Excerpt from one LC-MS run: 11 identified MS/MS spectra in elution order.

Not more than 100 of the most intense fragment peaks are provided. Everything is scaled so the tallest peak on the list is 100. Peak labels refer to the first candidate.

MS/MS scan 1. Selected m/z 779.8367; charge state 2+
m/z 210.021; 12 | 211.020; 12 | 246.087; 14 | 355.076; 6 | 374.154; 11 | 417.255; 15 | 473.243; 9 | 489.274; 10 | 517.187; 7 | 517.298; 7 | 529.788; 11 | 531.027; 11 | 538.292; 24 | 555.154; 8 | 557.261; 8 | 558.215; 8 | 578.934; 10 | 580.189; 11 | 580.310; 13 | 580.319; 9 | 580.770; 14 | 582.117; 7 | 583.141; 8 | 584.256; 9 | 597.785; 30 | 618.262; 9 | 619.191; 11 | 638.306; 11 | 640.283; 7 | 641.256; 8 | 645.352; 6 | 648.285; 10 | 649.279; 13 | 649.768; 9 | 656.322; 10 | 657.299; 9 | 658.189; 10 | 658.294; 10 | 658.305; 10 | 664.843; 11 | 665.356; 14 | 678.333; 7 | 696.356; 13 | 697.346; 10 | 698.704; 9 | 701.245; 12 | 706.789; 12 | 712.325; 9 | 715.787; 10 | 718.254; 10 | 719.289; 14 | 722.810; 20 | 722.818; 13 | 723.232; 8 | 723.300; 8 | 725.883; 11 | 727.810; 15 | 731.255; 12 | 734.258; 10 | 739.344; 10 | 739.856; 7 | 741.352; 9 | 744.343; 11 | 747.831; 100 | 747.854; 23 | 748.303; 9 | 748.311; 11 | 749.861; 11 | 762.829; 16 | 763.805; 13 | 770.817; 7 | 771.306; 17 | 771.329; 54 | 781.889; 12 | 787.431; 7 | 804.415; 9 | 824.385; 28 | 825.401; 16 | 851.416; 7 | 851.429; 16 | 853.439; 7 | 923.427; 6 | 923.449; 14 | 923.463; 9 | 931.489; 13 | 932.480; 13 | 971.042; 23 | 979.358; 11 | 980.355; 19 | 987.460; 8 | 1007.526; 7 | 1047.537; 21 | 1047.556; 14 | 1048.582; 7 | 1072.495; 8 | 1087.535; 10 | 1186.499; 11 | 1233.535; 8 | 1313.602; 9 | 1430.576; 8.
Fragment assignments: y(3) = 417.255; y(4) = 580.319; y(6) = 824.385; y(7) = 923.463; y(10) = 1313.602; y(10) 2+ = 657.299; y(11) 2+ = 722.810; b(2) = 246.087; b(3) = 374.154; b(8) = 979.358; b(10) 2+ = 649.768; b(11) 2+ = 706.789; y(5)-NH3 = 678.333; y(9)-H2O 2+ = 584.256; y(10)-H2O 2+ = 648.285; b(5)-NH3 = 619.191; b(6)-NH3 = 718.254; b(10)-NH3 2+ = 641.256; parent-H2O 2+ = 770.817; parent-NH3 2+ = 771.329
Best hit: NMQDM[+15.9949]VEDYRNK
Assignment confidence: 99%
Mods: oxidation on M5; Bond coverage: 9 of 11; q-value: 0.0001; Organism: Homo sapiens

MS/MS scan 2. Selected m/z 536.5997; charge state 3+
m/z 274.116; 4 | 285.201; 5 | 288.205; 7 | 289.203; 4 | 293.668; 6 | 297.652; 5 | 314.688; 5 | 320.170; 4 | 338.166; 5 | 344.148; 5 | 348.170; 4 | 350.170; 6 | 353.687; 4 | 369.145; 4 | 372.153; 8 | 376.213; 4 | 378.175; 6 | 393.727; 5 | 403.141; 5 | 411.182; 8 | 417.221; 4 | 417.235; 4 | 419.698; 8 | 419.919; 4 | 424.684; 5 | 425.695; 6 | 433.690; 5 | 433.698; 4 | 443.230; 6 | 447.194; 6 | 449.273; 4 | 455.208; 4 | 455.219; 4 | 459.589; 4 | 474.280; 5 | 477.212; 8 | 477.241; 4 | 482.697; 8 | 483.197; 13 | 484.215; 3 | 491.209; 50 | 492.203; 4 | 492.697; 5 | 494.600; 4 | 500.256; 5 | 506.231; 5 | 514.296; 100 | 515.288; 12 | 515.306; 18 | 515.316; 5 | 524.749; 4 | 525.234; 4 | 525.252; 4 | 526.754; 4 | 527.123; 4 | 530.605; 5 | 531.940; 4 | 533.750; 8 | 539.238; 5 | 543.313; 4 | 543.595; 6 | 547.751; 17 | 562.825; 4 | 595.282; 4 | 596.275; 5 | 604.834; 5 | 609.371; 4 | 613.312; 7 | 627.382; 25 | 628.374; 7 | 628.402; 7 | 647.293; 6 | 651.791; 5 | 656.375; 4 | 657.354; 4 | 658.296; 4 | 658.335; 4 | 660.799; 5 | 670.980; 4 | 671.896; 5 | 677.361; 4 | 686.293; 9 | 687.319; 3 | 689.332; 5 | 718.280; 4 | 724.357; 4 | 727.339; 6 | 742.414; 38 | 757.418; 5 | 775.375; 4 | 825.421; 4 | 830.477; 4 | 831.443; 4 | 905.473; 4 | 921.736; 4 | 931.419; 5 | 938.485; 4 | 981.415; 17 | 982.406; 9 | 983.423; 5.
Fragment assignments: y(2) = 288.205; y(4) = 514.296; y(5) = 627.382; y(6) = 742.414; y(7) = 905.473; b(2) = 285.201; b(6) 2+ = 433.698; b(7) = 981.415; b(7) 2+ = 491.209; b(8) 2+ = 547.751; b(9) 2+ = 596.275; b(10) 2+ = 660.799; y(5)-H2O = 609.371; y(8)-NH3 2+ = 524.749; b(5)-NH3 = 686.293; b(6)-H2O 2+ = 424.684; b(7)-NH3 2+ = 482.697; b(8)-NH3 2+ = 539.238; b(10)-H2O 2+ = 651.791; parent-H2O 3+ = 530.605; y(8)-NH3 2+ isotope = 525.252
Best hit: KREEC[+57.0215]YDLPEIR
Assignment confidence: 99%
Mods: carbamidomethylation on C5; Bond coverage: 7 of 11; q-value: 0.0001; Organism: Candidatus Lokiarchaeum

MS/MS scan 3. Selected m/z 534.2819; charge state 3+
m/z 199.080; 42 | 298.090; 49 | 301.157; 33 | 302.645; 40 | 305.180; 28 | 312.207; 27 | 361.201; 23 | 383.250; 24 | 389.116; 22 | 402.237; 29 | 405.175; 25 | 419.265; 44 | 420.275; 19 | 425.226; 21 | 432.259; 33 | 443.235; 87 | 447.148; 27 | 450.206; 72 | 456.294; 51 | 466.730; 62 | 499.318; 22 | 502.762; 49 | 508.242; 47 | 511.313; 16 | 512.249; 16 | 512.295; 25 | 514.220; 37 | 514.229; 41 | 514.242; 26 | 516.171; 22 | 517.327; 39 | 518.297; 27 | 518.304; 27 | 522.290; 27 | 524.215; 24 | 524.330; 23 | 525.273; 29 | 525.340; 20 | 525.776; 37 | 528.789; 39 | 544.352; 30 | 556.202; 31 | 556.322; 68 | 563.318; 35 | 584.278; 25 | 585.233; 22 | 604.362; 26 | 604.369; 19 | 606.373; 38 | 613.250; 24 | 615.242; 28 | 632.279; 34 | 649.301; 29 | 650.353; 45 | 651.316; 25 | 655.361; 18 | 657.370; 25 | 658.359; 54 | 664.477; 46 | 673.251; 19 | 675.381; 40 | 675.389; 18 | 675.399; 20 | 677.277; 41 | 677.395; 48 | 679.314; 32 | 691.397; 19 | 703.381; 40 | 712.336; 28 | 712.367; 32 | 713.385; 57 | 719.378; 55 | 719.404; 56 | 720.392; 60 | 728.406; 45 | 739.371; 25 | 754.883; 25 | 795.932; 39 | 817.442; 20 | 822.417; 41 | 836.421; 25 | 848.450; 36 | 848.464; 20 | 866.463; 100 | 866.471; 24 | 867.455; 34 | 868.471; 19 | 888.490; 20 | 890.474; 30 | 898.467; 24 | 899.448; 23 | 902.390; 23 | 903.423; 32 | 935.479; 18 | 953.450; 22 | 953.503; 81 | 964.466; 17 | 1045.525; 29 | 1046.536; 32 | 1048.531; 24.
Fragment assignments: y(4) = 518.297; y(5) = 655.361; y(6) = 712.367; y(7) = 898.467; y(8) = 1045.525; b(4) = 443.235; b(5) = 556.322; b(6) = 703.381; b(4)-H2O = 425.226; a(6) = 675.399; y(8) isotope = 1046.536
Best hit: RANTIFWGHELTR
Assignment confidence: 90%
Mods: none; Bond coverage: 6 of 12; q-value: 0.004; Organism: Candidatus Lokiarchaeum

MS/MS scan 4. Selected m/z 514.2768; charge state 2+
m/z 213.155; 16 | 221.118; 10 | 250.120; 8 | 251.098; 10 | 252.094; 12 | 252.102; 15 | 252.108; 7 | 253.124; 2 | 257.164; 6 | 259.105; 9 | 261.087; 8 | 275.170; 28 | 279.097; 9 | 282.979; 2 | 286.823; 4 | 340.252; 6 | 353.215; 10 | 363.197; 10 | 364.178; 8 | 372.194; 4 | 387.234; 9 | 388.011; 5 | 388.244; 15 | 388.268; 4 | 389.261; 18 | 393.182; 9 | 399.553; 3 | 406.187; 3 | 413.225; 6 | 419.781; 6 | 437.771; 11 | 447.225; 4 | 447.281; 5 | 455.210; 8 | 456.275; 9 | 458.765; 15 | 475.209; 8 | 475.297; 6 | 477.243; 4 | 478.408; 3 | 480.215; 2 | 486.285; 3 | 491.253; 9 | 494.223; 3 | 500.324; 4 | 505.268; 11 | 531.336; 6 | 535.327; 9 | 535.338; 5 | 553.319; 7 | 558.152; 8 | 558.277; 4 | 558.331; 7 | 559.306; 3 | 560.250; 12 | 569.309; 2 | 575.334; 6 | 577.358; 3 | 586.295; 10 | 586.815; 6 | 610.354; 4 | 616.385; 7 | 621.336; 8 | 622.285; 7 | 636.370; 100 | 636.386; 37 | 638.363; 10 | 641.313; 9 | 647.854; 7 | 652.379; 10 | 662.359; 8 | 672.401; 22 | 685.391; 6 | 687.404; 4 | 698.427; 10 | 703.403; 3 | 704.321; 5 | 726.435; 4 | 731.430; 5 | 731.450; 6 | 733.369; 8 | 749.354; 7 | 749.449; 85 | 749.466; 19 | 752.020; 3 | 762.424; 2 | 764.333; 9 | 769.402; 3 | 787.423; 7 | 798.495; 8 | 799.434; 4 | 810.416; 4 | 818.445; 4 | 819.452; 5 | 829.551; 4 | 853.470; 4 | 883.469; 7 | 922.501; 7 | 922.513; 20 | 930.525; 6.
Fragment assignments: y(2) = 275.170; y(4) = 535.327; y(5) = 636.370; y(6) = 749.449; b(2) = 279.097; y(6)-H2O = 731.450; b(2)-H2O = 261.087; b(5)-H2O = 622.285; a(2) = 251.098; parent-H2O 2+ = 505.268
Best hit: DYITFIQK
Assignment confidence: 85%
Mods: none; Bond coverage: 4 of 7; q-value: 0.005; Organism: Candidatus Lokiarchaeum

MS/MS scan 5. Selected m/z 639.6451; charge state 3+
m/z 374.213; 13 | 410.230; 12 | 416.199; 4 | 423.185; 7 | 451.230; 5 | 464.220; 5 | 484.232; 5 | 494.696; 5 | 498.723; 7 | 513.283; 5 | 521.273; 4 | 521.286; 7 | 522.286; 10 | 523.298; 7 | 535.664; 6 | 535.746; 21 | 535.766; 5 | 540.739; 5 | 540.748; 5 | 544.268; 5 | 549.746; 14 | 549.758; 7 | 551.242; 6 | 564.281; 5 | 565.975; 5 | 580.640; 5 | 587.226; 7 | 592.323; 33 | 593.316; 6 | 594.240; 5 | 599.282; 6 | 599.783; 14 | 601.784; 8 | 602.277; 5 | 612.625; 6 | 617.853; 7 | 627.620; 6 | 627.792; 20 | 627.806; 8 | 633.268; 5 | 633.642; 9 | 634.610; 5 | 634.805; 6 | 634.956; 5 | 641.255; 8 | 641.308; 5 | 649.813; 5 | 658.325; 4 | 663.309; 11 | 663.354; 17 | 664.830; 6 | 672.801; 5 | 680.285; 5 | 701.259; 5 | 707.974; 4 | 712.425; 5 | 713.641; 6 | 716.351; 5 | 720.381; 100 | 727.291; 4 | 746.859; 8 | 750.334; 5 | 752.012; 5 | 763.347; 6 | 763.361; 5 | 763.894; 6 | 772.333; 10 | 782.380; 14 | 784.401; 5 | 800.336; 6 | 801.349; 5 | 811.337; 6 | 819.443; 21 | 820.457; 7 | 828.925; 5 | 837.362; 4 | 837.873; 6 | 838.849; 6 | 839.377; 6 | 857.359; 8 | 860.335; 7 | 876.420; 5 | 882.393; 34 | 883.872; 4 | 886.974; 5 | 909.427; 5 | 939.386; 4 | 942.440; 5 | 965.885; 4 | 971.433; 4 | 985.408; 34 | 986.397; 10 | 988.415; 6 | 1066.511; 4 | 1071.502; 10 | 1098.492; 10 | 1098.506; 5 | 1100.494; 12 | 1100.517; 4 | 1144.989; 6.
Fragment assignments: y(4) = 374.213; y(5) = 521.286; y(6) = 592.323; y(7) = 663.354; y(8) = 720.381; y(9) = 819.443; y(9) 2+ = 410.230; y(18) 2+ = 828.925; b(6) = 701.259; b(7) = 800.336; b(8) = 857.359; b(10) = 985.408; b(11) = 1098.492; b(11) 2+ = 549.746; b(12) 2+ = 599.282; b(13) 2+ = 627.792; b(14) 2+ = 663.309; y(12)-NH3 2+ = 522.286; b(11)-H2O 2+ = 540.739; b(16)-H2O 2+ = 763.361; a(7) = 772.333; parent-H2O 3+ = 633.642
Best hit: MESEHSVGAGLVGAAFAGAR
Assignment confidence: 99%
Mods: none; Bond coverage: 11 of 19; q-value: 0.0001; Organism: Candidatus Lokiarchaeum

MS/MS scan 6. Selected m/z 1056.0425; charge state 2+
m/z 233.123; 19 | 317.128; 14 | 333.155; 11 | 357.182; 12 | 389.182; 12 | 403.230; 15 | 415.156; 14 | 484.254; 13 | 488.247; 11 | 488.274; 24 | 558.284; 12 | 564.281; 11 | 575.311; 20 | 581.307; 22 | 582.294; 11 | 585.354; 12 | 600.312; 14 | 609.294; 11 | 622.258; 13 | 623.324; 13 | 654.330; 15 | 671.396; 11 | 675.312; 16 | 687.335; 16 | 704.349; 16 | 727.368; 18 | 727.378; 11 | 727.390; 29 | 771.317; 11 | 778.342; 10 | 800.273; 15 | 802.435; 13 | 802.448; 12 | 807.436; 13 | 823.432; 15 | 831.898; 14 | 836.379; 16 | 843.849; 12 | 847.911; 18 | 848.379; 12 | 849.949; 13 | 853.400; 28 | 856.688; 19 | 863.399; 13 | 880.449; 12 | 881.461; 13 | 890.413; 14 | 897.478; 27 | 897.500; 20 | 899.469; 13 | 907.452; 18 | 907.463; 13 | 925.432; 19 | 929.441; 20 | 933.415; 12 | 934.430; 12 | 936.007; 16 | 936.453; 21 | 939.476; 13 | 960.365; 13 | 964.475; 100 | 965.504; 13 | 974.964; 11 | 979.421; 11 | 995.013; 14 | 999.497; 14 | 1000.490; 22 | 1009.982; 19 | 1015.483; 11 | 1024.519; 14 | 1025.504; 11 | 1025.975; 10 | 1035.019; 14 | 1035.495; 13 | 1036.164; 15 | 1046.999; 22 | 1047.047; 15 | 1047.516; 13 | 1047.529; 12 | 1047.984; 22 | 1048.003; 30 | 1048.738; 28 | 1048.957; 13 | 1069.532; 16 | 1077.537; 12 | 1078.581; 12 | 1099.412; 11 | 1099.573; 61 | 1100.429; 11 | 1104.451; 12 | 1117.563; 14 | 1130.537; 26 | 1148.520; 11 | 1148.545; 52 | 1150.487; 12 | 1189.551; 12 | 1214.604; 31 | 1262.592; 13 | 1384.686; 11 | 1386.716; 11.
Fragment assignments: y(4) = 488.274; y(5) = 575.311; y(7) = 802.448; y(10) = 1099.573; y(11) = 1214.604; y(13) = 1384.686; y(16) 2+ = 849.949; b(7) = 727.378; b(9) = 897.478; y(5)-NH3 = 558.284; b(6)-H2O = 581.307; b(6)-NH3 = 582.294; b(9)-NH3 = 880.449; parent-H2O 2+ = 1047.047; parent-NH3 2+ = 1047.529
Best hit: NQGLSVQGIDPAENISEIAR
Assignment confidence: 90%
Mods: none; Bond coverage: 7 of 19; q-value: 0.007; Organism: Candidatus Lokiarchaeum

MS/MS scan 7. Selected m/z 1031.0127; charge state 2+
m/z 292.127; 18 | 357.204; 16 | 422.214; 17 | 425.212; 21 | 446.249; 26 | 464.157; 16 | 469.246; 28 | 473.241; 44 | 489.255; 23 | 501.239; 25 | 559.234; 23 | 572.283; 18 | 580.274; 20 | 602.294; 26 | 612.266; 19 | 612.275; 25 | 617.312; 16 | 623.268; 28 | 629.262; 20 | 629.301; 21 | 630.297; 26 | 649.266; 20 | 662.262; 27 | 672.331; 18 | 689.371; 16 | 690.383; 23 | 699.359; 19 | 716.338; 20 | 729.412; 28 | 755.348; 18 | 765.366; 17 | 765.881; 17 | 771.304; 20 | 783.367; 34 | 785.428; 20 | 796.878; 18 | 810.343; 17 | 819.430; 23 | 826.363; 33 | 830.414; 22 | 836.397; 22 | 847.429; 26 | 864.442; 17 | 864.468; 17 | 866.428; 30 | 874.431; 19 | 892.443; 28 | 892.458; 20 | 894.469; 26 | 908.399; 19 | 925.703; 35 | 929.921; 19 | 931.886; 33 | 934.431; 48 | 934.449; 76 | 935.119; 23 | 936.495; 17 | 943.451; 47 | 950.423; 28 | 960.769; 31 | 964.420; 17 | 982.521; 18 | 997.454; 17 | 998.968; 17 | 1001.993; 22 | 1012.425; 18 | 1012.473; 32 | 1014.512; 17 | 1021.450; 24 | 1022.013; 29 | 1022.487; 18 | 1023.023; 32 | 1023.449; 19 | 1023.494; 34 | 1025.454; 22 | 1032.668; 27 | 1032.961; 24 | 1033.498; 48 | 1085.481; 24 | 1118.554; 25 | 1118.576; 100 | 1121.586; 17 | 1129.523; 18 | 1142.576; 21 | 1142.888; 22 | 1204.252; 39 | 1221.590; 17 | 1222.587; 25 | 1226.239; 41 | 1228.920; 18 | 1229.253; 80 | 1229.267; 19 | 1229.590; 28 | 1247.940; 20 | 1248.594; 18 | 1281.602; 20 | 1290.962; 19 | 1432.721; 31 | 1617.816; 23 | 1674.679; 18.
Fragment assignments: y(6) = 690.383; y(7) = 819.430; y(8) = 934.449; y(10) = 1118.576; y(13) = 1432.721; y(15) = 1617.816; b(6) = 629.301; b(7) = 716.338; b(9) = 943.451; y(16)-H2O 2+ = 864.442; b(6)-NH3 = 612.266; b(8)-H2O = 826.363; b(10)-NH3 = 997.454; parent-H2O 2+ = 1022.013; parent-NH3 2+ = 1022.487
Best hit: SDIQNASQVAIDESESVLR
Assignment confidence: 90%
Mods: none; Bond coverage: 7 of 18; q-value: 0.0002; Organism: Candidatus Lokiarchaeum

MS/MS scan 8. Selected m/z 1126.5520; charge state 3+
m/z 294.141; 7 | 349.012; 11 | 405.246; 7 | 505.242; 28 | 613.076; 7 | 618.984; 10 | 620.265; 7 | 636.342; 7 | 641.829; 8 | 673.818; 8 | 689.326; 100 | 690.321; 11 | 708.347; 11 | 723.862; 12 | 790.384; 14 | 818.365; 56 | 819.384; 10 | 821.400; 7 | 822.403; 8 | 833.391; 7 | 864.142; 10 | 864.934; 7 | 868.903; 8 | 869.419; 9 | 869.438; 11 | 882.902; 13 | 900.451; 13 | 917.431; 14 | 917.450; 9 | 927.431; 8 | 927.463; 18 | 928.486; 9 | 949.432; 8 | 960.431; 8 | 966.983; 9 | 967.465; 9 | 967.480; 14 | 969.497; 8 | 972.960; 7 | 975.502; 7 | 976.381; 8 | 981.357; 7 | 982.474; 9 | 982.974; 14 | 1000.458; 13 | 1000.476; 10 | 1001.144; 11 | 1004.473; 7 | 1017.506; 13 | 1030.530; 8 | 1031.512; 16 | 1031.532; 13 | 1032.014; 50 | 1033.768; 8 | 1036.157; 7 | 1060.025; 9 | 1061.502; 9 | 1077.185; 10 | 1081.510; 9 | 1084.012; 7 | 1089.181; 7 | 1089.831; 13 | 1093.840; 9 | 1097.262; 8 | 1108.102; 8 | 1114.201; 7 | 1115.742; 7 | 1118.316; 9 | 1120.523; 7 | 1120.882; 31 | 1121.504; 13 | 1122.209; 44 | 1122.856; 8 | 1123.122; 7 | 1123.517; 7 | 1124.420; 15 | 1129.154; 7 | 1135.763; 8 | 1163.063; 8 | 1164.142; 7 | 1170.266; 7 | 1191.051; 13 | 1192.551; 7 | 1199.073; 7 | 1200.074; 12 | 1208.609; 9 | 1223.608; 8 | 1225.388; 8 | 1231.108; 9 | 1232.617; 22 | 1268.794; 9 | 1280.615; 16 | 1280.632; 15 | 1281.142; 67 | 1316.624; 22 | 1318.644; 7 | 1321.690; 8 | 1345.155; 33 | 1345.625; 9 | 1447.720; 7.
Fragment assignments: y(4) = 505.242; y(6) = 689.326; y(7) = 818.365; y(8) = 917.431; y(9) = 1030.530; y(12) = 1316.624; y(13) 2+ = 708.347; y(16) 2+ = 868.903; y(18) 2+ = 966.983; b(12) 2+ = 673.818; b(16) 2+ = 864.934; b(17) 2+ = 900.451; b(19) 2+ = 1031.512; b(20) 2+ = 1060.025; b(23) 2+ = 1231.108; b(24) 2+ = 1280.632; b(25) 2+ = 1345.155; y(20)-NH3 2+ = 1081.510; b(18)-H2O 2+ = 972.960; parent-NH3 3+ = 1120.882; y(18) 2+ isotope = 967.480
Best hit: IVGYNTEADVHFVPVSAYVGDNLVEPSPNM[+15.9949]K
Assignment confidence: 90%
Mods: oxidation on M30; Bond coverage: 13 of 30; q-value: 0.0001; Organism: Candidatus Lokiarchaeum

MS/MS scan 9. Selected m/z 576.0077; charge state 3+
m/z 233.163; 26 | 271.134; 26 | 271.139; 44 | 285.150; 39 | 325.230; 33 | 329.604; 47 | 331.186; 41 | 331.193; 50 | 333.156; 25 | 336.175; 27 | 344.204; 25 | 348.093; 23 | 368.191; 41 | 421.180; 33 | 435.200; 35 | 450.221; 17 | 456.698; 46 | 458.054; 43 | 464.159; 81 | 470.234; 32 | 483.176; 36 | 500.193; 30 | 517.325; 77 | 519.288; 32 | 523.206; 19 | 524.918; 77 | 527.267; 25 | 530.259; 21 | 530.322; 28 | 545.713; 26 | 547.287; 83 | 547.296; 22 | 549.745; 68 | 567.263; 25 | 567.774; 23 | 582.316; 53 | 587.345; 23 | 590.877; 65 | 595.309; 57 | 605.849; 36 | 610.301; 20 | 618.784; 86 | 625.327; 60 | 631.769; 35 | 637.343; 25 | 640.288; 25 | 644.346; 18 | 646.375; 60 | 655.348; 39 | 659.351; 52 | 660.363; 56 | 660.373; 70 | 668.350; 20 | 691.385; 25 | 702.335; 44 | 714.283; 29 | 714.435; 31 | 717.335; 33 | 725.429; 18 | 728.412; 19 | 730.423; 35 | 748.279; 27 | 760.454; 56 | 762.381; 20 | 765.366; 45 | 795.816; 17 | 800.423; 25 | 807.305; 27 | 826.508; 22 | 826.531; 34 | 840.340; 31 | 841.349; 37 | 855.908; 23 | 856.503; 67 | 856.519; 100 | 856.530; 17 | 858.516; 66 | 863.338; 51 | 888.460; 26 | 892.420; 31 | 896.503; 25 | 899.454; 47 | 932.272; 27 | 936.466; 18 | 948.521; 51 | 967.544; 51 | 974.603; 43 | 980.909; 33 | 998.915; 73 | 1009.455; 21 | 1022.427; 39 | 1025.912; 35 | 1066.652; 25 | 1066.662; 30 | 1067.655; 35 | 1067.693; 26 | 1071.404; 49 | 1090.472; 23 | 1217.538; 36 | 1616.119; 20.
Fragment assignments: y(4) = 517.325; y(5) = 646.375; y(7) = 856.519; y(9) = 1066.652; y(13) 2+ = 725.429; b(5) = 547.287; b(6) = 660.373; b(9) = 967.544; b(5)-NH3 = 530.259; a(5) = 519.288
Best hit: YLGNVIPIPLEEIKK
Assignment confidence: 90%
Mods: none; Bond coverage: 7 of 14; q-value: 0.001; Organism: Candidatus Lokiarchaeum

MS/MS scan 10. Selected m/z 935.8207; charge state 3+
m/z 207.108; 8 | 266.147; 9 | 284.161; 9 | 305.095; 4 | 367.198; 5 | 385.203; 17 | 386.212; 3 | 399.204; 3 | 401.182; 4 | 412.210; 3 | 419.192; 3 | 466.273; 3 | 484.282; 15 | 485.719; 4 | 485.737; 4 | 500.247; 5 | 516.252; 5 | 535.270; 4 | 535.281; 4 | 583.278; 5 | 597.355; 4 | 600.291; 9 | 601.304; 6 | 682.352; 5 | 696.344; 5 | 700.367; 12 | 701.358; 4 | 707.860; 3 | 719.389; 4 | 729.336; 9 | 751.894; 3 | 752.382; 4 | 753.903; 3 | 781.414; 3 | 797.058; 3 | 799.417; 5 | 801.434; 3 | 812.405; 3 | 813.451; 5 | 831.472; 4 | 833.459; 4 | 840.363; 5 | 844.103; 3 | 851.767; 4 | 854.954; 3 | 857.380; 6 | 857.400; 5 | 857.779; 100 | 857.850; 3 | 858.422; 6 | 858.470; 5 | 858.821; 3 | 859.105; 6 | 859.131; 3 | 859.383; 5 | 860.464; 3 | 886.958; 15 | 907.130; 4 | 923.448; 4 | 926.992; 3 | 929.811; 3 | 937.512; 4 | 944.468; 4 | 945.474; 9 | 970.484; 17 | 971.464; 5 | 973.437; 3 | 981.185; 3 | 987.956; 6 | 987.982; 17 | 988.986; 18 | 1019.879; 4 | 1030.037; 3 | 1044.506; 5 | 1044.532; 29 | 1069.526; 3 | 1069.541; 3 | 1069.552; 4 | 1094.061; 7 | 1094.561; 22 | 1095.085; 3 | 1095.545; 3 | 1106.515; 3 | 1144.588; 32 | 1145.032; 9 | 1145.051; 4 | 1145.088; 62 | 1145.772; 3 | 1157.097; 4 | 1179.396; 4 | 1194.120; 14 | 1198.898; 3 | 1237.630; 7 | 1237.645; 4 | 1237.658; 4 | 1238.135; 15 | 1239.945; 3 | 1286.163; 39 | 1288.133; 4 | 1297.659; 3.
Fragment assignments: y(5) = 600.291; y(6) = 729.336; y(7) = 857.400; y(8) = 970.484; y(8) 2+ = 485.737; y(9) = 1069.541; y(9) 2+ = 535.281; y(11) = 1297.659; y(15) 2+ = 886.958; y(16) 2+ = 944.468; y(17) 2+ = 987.982; y(18) 2+ = 1044.532; y(19) 2+ = 1094.061; y(20) 2+ = 1144.588; y(21) 2+ = 1194.120; y(23) 2+ = 1286.163; y(23) 3+ = 857.779; b(4) = 419.192; b(8) = 831.472; b(15) 2+ = 812.405; b(22) 2+ = 1237.630; y(7)-NH3 = 840.363; b(4)-H2O = 401.182; b(5)-H2O = 500.247; b(6)-H2O = 601.304; b(7)-H2O = 700.367; b(8)-H2O = 813.451; b(19)-H2O 2+ = 1030.037; b(20)-H2O 2+ = 1094.561; parent-H2O 3+ = 929.811; int PSV = 284.161; y(20) 2+ isotope = 1145.088; b(22) 2+ isotope = 1238.135
Best hit: SFPSVTVISDPSKYDIVLQEMHANK
Assignment confidence: 90%
Mods: none; Bond coverage: 16 of 24; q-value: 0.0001; Organism: Candidatus Lokiarchaeum

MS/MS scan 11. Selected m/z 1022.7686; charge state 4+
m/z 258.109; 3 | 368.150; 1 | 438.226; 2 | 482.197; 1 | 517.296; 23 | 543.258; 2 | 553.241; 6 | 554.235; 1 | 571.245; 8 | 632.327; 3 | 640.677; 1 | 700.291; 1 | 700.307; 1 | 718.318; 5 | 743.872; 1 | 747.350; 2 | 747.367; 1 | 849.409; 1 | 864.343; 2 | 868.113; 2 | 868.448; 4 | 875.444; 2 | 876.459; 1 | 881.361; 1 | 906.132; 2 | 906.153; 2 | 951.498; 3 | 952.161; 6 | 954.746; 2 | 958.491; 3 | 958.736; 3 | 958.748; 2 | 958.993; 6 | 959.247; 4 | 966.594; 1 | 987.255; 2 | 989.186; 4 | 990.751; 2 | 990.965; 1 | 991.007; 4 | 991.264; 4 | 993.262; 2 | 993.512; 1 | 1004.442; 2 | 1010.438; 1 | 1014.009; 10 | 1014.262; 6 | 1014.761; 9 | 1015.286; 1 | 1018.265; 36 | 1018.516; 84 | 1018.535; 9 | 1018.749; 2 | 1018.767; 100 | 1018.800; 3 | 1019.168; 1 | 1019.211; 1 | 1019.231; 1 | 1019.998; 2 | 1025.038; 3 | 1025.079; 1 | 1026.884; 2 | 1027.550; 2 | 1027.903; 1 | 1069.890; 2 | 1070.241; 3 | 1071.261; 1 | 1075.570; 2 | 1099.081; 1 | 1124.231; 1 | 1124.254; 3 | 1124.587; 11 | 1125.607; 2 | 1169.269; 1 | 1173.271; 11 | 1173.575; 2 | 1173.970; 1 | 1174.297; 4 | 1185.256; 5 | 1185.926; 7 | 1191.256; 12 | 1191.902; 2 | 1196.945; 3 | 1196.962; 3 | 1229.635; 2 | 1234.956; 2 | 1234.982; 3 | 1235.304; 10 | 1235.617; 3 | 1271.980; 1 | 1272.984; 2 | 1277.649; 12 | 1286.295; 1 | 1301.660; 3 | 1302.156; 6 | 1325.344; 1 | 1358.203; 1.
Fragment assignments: y(5) = 517.296; y(6) = 632.327; y(7) = 747.350; y(8) = 875.444; y(8) 2+ = 438.226; y(10) = 1075.570; y(23) 2+ = 1301.660; y(23) 3+ = 868.113; y(24) 2+ = 1358.203; y(25) 3+ = 951.498; y(26) 3+ = 989.186; y(27) 3+ = 1026.884; y(28) 3+ = 1069.890; y(29) 3+ = 1124.254; y(30) 3+ = 1173.271; y(31) 3+ = 1196.945; y(32) 3+ = 1234.956; y(33) 3+ = 1277.649; y(33) 4+ = 958.491; b(2) = 258.109; b(5) = 571.245; b(6) = 718.318; b(8) = 1010.438; b(12) 2+ = 743.872; b(14) 2+ = 849.409; b(30) 3+ = 1191.256; b(3)-H2O = 368.150; b(4)-H2O = 482.197; b(5)-H2O = 553.241; b(6)-H2O = 700.307; b(7)-NH3 = 864.343; parent-H2O 4+ = 1018.265; parent-NH3 4+ = 1018.516; y(23) 3+ isotope = 868.448; y(33) 4+ isotope = 958.736; y(33) 4+ isotope = 958.748; y(33) 4+ 2nd isotope = 958.993; y(33) 4+ 3rd isotope = 959.247; parent-NH3 4+ isotope = 1018.767; y(23) 2+ isotope = 1302.156
Best hit: EQQNAFYEILHLPNLTEEQRNGFIQSLKDDPSVSK
Assignment confidence: 99%
Mods: none; Bond coverage: 17 of 34; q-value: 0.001; Organism: Staphylococcus aureus

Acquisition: The sample was obtained from Candidatus Lokiarchaeum ossiferum. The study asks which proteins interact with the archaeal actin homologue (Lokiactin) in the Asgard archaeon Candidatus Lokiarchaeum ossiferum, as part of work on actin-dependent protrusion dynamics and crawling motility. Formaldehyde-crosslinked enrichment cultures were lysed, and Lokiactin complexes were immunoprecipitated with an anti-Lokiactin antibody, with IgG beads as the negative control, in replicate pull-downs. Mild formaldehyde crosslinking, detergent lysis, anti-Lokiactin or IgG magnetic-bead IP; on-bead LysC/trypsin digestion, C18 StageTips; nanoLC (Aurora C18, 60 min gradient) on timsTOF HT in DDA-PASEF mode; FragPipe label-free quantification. The sample: material: formaldehyde-crosslinked cell lysate; treatment: anti-Lokiactin antibody pull-down; extract: immunoprecipitation, on-bead digest. Cleaved with trypsin. Recorded on timsTOF HT.